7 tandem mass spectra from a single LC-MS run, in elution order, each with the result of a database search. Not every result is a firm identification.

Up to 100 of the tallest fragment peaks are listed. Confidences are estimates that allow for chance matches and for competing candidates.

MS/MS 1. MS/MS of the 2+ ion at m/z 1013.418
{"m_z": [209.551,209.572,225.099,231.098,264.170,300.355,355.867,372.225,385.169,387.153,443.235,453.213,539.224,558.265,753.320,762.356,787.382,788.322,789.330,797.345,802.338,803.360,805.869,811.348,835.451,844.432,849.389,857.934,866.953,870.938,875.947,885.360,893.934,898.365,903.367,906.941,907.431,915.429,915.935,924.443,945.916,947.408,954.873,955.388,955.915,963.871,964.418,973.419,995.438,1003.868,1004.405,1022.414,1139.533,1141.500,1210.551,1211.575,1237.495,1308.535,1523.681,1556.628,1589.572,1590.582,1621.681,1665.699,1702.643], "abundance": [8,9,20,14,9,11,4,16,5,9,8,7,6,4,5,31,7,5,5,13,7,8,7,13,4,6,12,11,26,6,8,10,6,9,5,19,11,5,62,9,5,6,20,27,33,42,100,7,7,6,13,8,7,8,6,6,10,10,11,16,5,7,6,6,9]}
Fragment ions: y3 (372.225); y4 (539.224); y7 (885.360); y8 (1022.414); y10 (1237.495); y11 (1308.535); y14 (1621.681); y14 2+ (811.348); y16 2+ (898.365); b2 (231.098); b8 (789.330); b10 (1004.405); y7-H3PO4 (787.382); y8-H3PO4 (924.443); y10-H3PO4 (1139.533); y11-H3PO4 (1210.551); y14-H3PO4 (1523.681); y14-H3PO4 2+ (762.356); y14-H2O 2+ (802.338); y15-H3PO4 2+ (805.869); y16-H3PO4 2+ (849.389); b4-H2O (387.153); b15-H3PO4 (1556.628); precursor-H3PO4 2+ (964.418); internal HS (225.099)
Putative peptide: TESSPSEASQHSMQS[+79.9663]PQK
Confidence in the match: very high
Theoretical neutral mass: 2024.8147 Da
From protein: Sex comb on midleg-like protein 2 (SCML2, Q9UQR0)
Observed mass: 2024.821 Da
Order taken from the database: T1-E2, P5-E7, S9-Q10, S12-Q14, P16-K18

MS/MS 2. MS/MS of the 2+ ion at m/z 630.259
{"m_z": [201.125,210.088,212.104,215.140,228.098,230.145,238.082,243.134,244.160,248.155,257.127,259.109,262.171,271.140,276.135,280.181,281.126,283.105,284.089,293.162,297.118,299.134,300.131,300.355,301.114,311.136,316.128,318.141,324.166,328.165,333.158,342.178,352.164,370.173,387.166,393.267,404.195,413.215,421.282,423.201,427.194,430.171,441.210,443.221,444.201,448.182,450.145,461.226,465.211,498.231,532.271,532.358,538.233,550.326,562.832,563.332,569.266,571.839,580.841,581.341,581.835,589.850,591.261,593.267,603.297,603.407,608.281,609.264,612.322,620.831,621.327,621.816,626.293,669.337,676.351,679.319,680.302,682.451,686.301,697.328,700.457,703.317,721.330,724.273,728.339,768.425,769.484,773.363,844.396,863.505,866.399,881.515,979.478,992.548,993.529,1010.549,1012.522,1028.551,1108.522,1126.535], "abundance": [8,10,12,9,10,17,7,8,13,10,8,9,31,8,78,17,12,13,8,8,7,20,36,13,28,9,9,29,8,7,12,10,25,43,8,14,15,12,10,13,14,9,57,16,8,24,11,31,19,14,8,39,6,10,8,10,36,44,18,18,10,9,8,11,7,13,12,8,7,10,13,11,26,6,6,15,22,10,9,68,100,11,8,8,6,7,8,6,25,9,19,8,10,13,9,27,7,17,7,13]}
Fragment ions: y3 (318.141); y4 (465.211); y6 (593.267); y7 (721.330); b8 (724.273); y3-H2O (300.131); y3-NH3 (301.114); y4-NH3 (448.182); b3-H3PO4 (212.104); b4-H3PO4 (299.134); b5-H3PO4 (370.173); b5-H2O (450.145); b6-H3PO4 (441.210); b7-H3PO4 (569.266); b8-H3PO4 (626.293); b9-H3PO4 (697.328); b10-H3PO4 (844.396); internal AQG (257.127); internal AAQ (271.140); internal GAF (276.135); internal AAQG (328.165); internal FQG (333.158); internal QGAF (404.195)
Putative peptide: AAS[+79.9663]SAAQGAFQGN
Confidence in the match: low
Lower-ranked matches: AASS[+79.9663]AAQGAFQGN (low)
From protein: Secretory carrier-associated membrane protein 2 (SCAMP2, O15127)
Observed mass: 1258.503 Da

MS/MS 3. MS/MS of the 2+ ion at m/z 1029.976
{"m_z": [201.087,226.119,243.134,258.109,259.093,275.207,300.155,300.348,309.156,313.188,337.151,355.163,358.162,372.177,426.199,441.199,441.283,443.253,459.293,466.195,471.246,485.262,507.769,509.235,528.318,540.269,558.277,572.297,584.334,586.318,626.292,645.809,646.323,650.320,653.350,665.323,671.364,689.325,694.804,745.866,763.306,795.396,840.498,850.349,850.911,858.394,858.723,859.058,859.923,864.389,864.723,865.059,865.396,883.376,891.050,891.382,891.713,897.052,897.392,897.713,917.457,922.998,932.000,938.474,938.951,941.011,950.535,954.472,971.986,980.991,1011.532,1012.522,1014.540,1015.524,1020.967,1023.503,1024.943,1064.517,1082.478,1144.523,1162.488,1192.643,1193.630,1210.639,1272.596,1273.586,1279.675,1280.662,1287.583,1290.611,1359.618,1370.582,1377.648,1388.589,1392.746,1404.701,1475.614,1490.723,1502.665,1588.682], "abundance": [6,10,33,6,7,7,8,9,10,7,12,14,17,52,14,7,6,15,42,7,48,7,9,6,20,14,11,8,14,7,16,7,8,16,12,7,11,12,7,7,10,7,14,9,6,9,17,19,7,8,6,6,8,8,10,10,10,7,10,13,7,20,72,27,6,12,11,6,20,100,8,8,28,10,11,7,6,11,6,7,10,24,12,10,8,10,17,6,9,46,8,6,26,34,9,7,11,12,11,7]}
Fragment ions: y2 (275.207); y4 (459.293); y5 (626.292); y8 (938.474); y10 (1162.488); y12 (1388.589); y12 2+ (694.804); y13 (1475.614); b2 (243.134); b3 (372.177); b4 (471.246); b5 (584.334); b6 (671.364); b9 (954.472); y4-H2O (441.283); y5-H3PO4 (528.318); y8-H3PO4 (840.498); y10-H3PO4 (1064.517); y12-H3PO4 (1290.611); y12-H2O (1370.582); y12-H3PO4 2+ (645.809); y13-H3PO4 (1377.648); y13-H3PO4 2+ (689.325); y14-H3PO4 (1490.723); y14-H3PO4 2+ (745.866); y15-H3PO4 2+ (795.396); y16-H3PO4 2+ (859.923); b6-H2O (653.350); b10-H3PO4 (1023.503); b14-H3PO4 (1502.665); a4 (443.253); precursor-H3PO4 2+ (980.991); precursor-H2O 2+ (1020.967); internal EE (259.093); internal PSK (313.188); internal EEV (358.162)
Putative peptide: IEEVLSPEGS[+79.9663]PSKS[+79.9663]PSKK
Confidence in the match: very high
Theoretical neutral mass: 2057.9323 Da
From protein: Gamma-adducin (ADD3, Q9UEY8)
Observed mass: 2057.937 Da
Order taken from the database: I1-E2, P7-E8, P11-K13, P15-S16

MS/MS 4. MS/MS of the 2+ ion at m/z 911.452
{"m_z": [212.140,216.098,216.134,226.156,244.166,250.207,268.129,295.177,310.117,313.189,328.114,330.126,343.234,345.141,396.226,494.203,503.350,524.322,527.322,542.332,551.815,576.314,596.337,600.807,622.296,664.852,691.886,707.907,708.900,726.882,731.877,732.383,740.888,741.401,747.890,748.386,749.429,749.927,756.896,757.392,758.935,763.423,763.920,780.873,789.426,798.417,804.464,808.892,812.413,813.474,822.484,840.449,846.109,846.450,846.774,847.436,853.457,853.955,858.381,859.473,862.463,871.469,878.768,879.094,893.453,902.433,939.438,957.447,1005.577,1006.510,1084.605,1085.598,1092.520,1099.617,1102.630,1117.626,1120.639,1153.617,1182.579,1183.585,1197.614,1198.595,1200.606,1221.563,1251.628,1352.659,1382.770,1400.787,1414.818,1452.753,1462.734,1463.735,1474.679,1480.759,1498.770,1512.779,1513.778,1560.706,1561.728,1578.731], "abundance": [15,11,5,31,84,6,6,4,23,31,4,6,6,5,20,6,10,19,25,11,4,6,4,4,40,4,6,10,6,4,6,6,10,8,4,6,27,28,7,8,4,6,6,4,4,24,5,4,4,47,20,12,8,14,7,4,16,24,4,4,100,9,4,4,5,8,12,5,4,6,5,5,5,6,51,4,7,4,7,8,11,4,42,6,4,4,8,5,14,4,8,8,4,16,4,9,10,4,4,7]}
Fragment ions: y2 (244.166); y3 (343.234); y5 (527.322); y9 (1006.510); y11 (1200.606); y11 2+ (600.807); y12 2+ (664.852); y14 (1512.779); y14 2+ (756.896); b2 (310.117); b4 (494.203); b5 (622.296); b14 (1578.731); y2-H2O (226.156); y6-H3PO4 (596.337); y10-H3PO4 (1005.577); y11-H3PO4 (1102.630); y11-H2O (1182.579); y11-NH3 (1183.585); y11-H3PO4 2+ (551.815); y14-H3PO4 (1414.818); y14-H3PO4 2+ (707.907); y14-H2O 2+ (747.890); y14-NH3 2+ (748.386); y15-H3PO4 2+ (798.417); b2-H3PO4 (212.140); b4-H3PO4 (396.226); b5-H3PO4 (524.322); b11-H3PO4 (1197.614); b14-H3PO4 (1480.759); b14-H2O (1560.706); b14-NH3 (1561.728); b14-H3PO4 2+ (740.888); b14-H2O 2+ (780.873); precursor-H3PO4 2+ (862.463); internal SK (216.134); internal PSK-H2O (295.177); internal PSK (313.189); y14 2+ M+1 (757.392); y14 M+1 (1513.778)
Putative peptide: KT[+79.9663]PSKPPAQLS[+79.9663]PSVPK
Confidence in the match: very high
Theoretical neutral mass: 1820.8839 Da
From protein: DNA repair protein XRCC1 (XRCC1, P18887)
Observed mass: 1820.889 Da
Order taken from the database: K1-T2, P3-S4, A8-S11, P12-S13, P15-K16

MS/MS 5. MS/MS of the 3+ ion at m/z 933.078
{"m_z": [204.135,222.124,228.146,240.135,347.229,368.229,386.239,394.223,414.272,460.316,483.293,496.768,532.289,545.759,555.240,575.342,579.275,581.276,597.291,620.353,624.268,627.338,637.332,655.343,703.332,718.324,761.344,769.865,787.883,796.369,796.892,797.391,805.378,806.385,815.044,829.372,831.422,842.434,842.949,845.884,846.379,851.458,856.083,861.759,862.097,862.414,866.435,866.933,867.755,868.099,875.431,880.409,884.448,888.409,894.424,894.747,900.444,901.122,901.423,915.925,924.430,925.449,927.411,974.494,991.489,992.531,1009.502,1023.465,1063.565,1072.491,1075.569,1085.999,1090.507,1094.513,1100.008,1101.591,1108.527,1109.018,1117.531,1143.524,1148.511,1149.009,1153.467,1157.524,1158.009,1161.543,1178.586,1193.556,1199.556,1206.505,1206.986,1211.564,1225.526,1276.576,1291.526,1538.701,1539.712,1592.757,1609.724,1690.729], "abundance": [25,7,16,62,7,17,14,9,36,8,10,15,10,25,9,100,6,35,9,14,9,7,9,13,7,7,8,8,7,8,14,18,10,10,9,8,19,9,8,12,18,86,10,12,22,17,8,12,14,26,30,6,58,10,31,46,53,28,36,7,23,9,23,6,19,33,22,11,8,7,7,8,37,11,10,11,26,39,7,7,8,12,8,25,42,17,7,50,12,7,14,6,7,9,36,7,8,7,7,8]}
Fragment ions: y2 (204.135); y4 (414.272); y5 (581.276); y6 (718.324); y7 (846.379); y9 (1090.507); y9 2+ (545.759); y10 (1161.543); y11 (1276.576); y15 (1690.729); y15 2+ (845.884); y22 2+ (1206.505); b3 (386.239); b4 (483.293); b6 (655.343); y6-H3PO4 (620.353); y7-NH3 (829.372); y9-H3PO4 (992.531); y9-H2O (1072.491); y9-H3PO4 2+ (496.768); y10-H3PO4 (1063.565); y10-H2O (1143.524); y10-H3PO4 2+ (532.289); y11-H3PO4 (1178.586); y15-H3PO4 (1592.757); y15-H3PO4 2+ (796.892); y22-H3PO4 2+ (1157.524); b2-H2O (240.135); b3-H2O (368.229); b6-H2O (637.332); b10-H3PO4 (1009.502); b12-H3PO4 (1193.556); b12-H3PO4 2+ (597.291); b15-H3PO4 (1538.701); b15-H3PO4 2+ (769.865); b16-H3PO4 (1609.724); b16-H3PO4 2+ (805.378); precursor-NH3 3+ (927.411); internal PGDGEV (555.240); y15-H3PO4 2+ M+1 (797.391); b15-H3PO4 M+1 (1539.712)
Putative peptide: EKKPGDGEVS[+79.9663]PSTEDAPFQHS[+79.9663]PLGK
Confidence in the match: very high
Theoretical neutral mass: 2796.2045 Da
From protein: Germinal-center associated nuclear protein (MCM3AP, O60318)
Observed mass: 2796.212 Da
Order taken from the database: E1-K3, G5-D6, G7-S10, P11-E14, P17-F18, P22-L23, G24-K25

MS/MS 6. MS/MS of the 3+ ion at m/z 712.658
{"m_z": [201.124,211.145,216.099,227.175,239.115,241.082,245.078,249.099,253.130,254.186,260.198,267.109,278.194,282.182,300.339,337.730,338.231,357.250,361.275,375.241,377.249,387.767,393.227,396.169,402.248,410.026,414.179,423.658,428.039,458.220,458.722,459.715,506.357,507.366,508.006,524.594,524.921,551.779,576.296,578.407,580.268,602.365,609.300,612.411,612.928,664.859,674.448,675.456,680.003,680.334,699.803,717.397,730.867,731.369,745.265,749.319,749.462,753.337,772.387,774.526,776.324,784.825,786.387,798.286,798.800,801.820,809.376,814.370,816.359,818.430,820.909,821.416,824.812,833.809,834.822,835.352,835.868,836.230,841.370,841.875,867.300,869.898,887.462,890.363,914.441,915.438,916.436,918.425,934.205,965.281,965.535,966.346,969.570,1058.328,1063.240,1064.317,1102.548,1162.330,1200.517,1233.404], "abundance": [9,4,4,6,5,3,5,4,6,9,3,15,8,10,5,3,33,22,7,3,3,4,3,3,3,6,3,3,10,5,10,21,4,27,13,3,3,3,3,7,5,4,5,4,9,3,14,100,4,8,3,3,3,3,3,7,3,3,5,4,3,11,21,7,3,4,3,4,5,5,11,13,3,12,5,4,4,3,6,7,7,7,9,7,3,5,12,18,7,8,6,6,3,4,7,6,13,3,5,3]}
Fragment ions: y2 (260.198); y3 (357.250); y6 (612.411); y7 (749.462); y7 2+ (375.241); y9 (965.535); b2 (267.109); b3 (414.179); b8 (1058.328); b13 2+ (798.286); b14 2+ (833.809); b15 2+ (890.363); b2-H2O (249.099); b3-H2O (396.169); b6-H3PO4 (745.265); b7-H3PO4 2+ (423.658); b13-H3PO4 2+ (749.319); b14-H3PO4 2+ (784.825); b14-H2O 2+ (824.812); b15-H3PO4 2+ (841.370); a2 (239.115); precursor-H3PO4 3+ (680.003); precursor-H3PO4 3+ M+1 (680.334); b15-H3PO4 2+ M+1 (841.875)
Putative peptide: HEFM[+15.9949]S[+79.9663]DTNLSEHAAIPLK
Confidence in the match: moderate
Lower-ranked matches: HEFM[+15.9949]SDT[+79.9663]NLSEHAAIPLK (very low)
From protein: Dedicator of cytokinesis protein 2 (DOCK2, Q92608)
Observed mass: 2134.952 Da

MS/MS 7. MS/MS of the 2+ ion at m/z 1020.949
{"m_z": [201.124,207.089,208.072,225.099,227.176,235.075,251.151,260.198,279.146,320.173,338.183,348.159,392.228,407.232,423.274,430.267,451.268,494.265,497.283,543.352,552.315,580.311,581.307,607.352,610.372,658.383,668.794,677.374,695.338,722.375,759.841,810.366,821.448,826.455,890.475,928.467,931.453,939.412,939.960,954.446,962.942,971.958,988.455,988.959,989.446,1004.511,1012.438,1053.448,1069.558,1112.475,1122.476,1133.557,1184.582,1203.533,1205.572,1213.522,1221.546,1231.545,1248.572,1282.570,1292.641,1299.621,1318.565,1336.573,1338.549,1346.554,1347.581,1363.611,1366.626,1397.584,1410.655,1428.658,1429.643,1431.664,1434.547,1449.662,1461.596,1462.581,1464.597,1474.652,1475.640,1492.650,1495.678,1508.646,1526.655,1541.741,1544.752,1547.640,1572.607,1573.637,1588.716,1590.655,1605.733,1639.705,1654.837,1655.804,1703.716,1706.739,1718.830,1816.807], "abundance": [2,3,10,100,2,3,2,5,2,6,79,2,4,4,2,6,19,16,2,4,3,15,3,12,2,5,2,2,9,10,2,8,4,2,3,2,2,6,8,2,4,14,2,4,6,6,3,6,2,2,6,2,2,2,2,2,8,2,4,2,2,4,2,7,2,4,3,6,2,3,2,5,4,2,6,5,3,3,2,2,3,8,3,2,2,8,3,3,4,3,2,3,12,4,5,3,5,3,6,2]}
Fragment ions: y2 (260.198); y3 (407.232); y4 (494.265); y5 (607.352); y6 (722.375); y7 (821.448); y8 (988.455); y10 (1231.545); y11 (1346.554); y12 (1461.596); y14 (1703.716); y15 (1816.807); b2 (225.099); b3 (338.183); b4 (451.268); b5 (580.311); b6 (695.338); b7 (810.366); b8 (939.412); b9 (1053.448); b12 (1434.547); b13 (1547.640); y4-CH4SO (430.267); y5-CH4SO (543.352); y6-CH4SO (658.383); y8-H3PO4 (890.475); y9-H3PO4 (1004.511); y10-H3PO4 (1133.557); y10-H2O (1213.522); y11-H3PO4 (1248.572); y11-CH4SO (1282.570); y12-H3PO4 (1363.611); y12-CH4SO (1397.584); y13-H3PO4 (1492.650); y13-H2O (1572.607); y14-H3PO4 (1605.733); y15-H3PO4 (1718.830); b2-H2O (207.089); b3-H2O (320.173); b10-H3PO4 (1122.476); b11-H3PO4 (1221.546); b12-H3PO4 (1336.573); b12-H3PO4 2+ (668.794); b13-H3PO4 (1449.662); a4 (423.274); a5 (552.315); precursor-H3PO4 2+ (971.958); precursor-NH3 2+ (1012.438); internal IS (201.124); internal IL (227.176); internal SM[+15.9949] (235.075); internal HI (251.151); internal ISM[+15.9949] (348.159)
Putative peptide: SHILEDDENS[+79.9663]VDISM[+15.9949]LK
Confidence in the match: very high
Theoretical neutral mass: 2039.8759 Da
From protein: WD repeat and HMG-box DNA-binding protein 1 (WDHD1, O75717)
Observed mass: 2039.883 Da
Order taken from the database: S1-H2, L16-K17

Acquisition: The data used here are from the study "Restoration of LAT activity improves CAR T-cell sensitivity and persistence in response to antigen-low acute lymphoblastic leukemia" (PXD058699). The sample derives from Homo sapiens. The study asks why CD22BBz CAR T-cells respond poorly to antigen-low leukemia, using SILAC phosphoproteomics. CD22BBz CAR Jurkat cells were co-incubated for 15 minutes with NALM6 cells expressing wild-type or low CD22. Heavy and light CAR-Jurkat cells were mixed per replicate, with label-flip in two of four replicates. Sample conditions: strain: Jurkat (CD22BBz CAR clone) co-incubated with NALM6; material: cells; time: 15 min co-incubation; extract: phosphopeptides (TiO2 and Fe-NTA enrichment); fraction: high pH fraction 11. The protease here was trypsin. The mass spectrometer used was Q Exactive HF-X, with HCD as the fragmentation method.